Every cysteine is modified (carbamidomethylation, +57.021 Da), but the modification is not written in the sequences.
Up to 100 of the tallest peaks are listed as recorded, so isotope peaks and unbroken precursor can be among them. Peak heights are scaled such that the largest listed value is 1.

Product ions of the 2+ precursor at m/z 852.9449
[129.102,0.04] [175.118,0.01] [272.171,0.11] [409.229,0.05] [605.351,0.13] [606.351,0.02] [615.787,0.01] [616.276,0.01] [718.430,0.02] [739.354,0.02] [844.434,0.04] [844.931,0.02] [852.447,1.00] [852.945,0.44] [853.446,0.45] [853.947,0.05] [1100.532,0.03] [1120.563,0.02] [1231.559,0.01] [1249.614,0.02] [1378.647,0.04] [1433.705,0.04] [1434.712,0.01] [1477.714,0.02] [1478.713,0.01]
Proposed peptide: KVVEECNQLPVHPR
Confidence: uncertain
Next best: KVVEECNQIPVHPR (uncertain)
Peak assignments for the first candidate: 175.118 -> y1, 272.171 -> y2, 409.229 -> y3, 605.351 -> y5, 606.351 -> y5 iso1, 718.430 -> y6, 739.354 -> y12²⁺, 844.434 -> parent-NH3²⁺, 844.931 -> parent-NH3²⁺ iso1, 852.945 -> parent²⁺, 853.446 -> parent²⁺ iso1, 853.947 -> parent²⁺ iso2, 1100.532 -> b9, 1120.563 -> y9, 1249.614 -> y10, 1378.647 -> y11, 1433.705 -> b12, 1434.712 -> b12 iso1, 1477.714 -> y12, 1478.713 -> y12 iso1

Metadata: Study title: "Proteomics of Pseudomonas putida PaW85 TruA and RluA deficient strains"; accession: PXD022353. Biological source: Pseudomonas putida KT2440. Sample details: strain: PaW85 (KT2440 isogenic); material: whole cells; genotype: truA deletion; medium: M9 glucose + casamino acids; time: mid-log phase. Proteolysis: trypsin. Measured on LTQ Orbitrap XL.